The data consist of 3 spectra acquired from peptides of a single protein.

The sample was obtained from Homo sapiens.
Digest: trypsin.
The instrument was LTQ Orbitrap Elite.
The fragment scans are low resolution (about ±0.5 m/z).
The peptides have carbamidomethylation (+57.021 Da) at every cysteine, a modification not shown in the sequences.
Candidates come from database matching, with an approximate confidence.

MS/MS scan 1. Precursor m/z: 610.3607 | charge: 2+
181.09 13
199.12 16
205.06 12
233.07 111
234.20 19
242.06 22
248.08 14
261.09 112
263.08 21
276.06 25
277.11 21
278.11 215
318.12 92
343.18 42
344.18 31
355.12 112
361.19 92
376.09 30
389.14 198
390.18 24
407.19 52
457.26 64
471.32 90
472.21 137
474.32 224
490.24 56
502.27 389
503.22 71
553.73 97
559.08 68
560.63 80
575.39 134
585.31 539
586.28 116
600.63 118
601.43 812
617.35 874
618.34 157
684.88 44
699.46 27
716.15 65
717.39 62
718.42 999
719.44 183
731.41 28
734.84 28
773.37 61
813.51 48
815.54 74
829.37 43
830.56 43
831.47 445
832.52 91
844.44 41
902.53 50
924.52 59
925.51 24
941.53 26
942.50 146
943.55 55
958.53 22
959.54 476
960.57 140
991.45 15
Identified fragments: y1 181.09, a2 233.07, b2 261.09, y2 278.11, b3 318.12, a4 361.19, b4 389.14, y3 407.19, y9-H2O++ 471.32, a5 474.32, b5 502.27, y10++ 553.73, b6-H2O 585.31, b6-H2O M+1 586.28, precursor-H2O++ 601.43, y5 617.35, y5 M+1 618.34, y6 718.42, y6 M+1 719.44, y7 831.47, y7 M+1 832.52, y8 902.53, b9-H2O 924.52, b9-H2O M+1 925.51, y9-H2O 941.53, b9 942.50, b9 M+1 943.55, y9 959.54, y9 M+1 960.57
Assignment: LFGALTPLEPR[Label:13C(6)] [99%]

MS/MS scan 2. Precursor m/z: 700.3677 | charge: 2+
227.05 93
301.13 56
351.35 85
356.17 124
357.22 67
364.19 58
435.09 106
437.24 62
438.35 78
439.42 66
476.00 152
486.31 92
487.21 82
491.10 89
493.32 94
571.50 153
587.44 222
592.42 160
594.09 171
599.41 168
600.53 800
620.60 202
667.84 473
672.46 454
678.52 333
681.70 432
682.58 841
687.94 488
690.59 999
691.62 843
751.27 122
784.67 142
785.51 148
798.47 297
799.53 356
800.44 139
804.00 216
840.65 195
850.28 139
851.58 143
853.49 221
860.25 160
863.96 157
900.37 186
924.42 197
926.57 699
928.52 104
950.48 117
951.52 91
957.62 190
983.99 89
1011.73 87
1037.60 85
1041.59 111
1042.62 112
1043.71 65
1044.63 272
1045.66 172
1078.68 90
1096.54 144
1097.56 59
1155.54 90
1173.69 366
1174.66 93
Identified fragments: y3 351.35, b3 356.17, y4 438.35, y11++ or a6 587.44, y6 672.46, y7 785.51, y9 957.62, y10 1044.63, y10 M+1 1045.66, y11 1173.69, y11 M+1 1174.66
Assignment: LLESGDLSM[Oxidation]SSIK[Label:2H(4)] [99%]

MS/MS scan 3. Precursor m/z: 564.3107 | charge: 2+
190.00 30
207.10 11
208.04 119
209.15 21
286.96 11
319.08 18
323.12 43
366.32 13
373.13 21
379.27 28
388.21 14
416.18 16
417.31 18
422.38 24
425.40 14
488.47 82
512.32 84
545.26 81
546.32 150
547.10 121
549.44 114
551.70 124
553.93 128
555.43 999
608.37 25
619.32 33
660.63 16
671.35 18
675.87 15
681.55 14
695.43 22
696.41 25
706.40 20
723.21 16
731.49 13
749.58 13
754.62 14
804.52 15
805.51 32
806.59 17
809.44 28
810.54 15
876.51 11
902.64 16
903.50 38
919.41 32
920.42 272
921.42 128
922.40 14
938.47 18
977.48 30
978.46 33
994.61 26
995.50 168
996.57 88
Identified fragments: y2 208.04, y3 323.12, y4 422.38, precursor-H2O++ 555.43, y6 608.37, b6 619.32, y7 695.43, b7 706.40, b8 805.51, b8 M+1 806.59, y8 809.44, y8 M+1 810.54, b9-NH3 903.50, b9 920.42, y10-NH3 978.46, y10 995.50, y10 M+1 996.57
Assignment: K[Label:2H(4)]GENSVSVDGK[Label:2H(4)] [99%]

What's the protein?
AP-3 complex subunit delta-1 (AP3D1, O14617).

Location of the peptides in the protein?
LFGALTPLEPR (244-254), LLESGDLSMSSIK (1061-1073), KGENSVSVDGK (1122-1132).

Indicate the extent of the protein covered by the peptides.
Of the 1153 residues in the protein, the peptides cover 35, or 3%.